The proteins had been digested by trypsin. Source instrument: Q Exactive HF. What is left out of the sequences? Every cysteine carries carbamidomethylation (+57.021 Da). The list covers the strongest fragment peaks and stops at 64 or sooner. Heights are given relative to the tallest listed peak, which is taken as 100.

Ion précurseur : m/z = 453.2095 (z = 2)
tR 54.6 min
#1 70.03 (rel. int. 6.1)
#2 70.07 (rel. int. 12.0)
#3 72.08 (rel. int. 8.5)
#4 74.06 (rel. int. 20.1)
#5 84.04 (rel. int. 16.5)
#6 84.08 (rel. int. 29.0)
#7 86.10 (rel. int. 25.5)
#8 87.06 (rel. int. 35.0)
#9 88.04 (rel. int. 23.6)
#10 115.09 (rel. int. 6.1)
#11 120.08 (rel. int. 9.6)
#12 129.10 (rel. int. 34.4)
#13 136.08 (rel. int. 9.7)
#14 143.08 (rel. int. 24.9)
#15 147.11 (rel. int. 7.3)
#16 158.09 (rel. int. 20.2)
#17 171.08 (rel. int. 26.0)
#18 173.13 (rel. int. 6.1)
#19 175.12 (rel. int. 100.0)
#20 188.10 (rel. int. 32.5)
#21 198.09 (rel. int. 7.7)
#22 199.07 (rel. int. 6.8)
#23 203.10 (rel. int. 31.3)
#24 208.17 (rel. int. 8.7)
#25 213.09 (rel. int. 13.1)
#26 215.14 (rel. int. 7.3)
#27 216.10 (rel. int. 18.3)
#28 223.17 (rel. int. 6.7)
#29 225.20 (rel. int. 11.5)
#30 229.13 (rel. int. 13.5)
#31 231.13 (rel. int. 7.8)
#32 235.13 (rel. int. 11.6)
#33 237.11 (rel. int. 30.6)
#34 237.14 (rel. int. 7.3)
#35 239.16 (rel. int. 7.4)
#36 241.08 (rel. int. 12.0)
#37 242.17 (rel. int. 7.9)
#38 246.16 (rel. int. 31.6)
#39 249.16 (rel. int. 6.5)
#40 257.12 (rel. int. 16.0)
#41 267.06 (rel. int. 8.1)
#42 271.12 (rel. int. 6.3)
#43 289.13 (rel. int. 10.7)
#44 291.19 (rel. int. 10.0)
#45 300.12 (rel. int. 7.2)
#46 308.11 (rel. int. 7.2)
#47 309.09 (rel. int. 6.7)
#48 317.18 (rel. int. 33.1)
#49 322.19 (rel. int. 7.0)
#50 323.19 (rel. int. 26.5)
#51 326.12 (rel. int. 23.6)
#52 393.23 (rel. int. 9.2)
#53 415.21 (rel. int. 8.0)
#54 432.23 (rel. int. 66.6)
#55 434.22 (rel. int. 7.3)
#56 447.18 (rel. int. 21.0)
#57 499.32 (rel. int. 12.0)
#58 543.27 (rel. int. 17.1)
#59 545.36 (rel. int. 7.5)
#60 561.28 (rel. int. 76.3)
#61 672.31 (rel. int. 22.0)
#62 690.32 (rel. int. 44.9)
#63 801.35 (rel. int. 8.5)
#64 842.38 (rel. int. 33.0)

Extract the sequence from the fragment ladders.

With m/z 453.2095 and charge 2+, the precursor has a neutral mass of 904.404 Da.

y series (read from the C-terminus; start 19.018, water plus a proton):
y1 175.12: +156.10 = R
y2 246.16: +71.04 = A
y3 432.23: +186.07 = W
y4 561.28: +129.05 = E
y5 690.32: +129.04 = E
Remaining mass between the last y ion and MH+: 215.09 = possibly N + T, or Q + S (order not shown)

That gives <gap 215.09>EEWAR; these steps do not settle the rest.

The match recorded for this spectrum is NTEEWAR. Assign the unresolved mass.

215.09: NT, 215.091 by calculation
Whole peptide: calculated 904.404 Da, measured 904.404.

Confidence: 99%
What each peak is:
175.12: y1
246.16: y2
432.23: y3
561.28: y4
690.32: y5
216.10: b2
158.09: y1-NH3
229.13: y2-NH3
415.21: y3-NH3
543.27: y4-H2O
672.31: y5-H2O
198.09: b2-H2O
199.07: b2-NH3
87.06: a1
188.10: a2
74.06: immonium T
84.04: immonium E-H2O